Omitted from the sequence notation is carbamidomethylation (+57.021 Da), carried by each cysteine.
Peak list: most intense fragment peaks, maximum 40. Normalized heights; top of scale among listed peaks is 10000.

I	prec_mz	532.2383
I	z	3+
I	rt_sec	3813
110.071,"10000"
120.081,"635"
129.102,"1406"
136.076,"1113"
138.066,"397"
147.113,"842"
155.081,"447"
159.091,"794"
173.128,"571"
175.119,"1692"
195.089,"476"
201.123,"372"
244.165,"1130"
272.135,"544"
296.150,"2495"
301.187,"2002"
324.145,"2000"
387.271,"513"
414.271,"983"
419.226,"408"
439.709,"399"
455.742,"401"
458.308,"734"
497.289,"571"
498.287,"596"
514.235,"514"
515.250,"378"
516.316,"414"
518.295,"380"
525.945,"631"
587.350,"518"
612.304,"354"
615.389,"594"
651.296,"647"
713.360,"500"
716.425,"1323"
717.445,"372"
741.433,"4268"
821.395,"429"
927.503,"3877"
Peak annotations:
- y1, 175.119
- y3, 387.271
- y4, 458.308
- y5, 587.350
- H immonium, 110.071
- Y immonium, 136.076
Proposed peptide: MCGHTYEEEAIVR
Certainty: 90%
Modified residues: only the fixed ones
Chemical formula: C66H103N19O23S2
Precursor error: +0.9 ppm
Matched intensity: 31%
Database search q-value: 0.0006
Probably co-isolated: HWGGNVLGPK (2+), giving y1 147.113, y2 244.165, y3 301.187, b2 324.145, y4 414.271, b6 651.296, y9 927.503

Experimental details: Sample origin: Mus musculus. Protease used: trypsin. The fragmentation method was HCD, and the measurements were made on Orbitrap Exploris 480.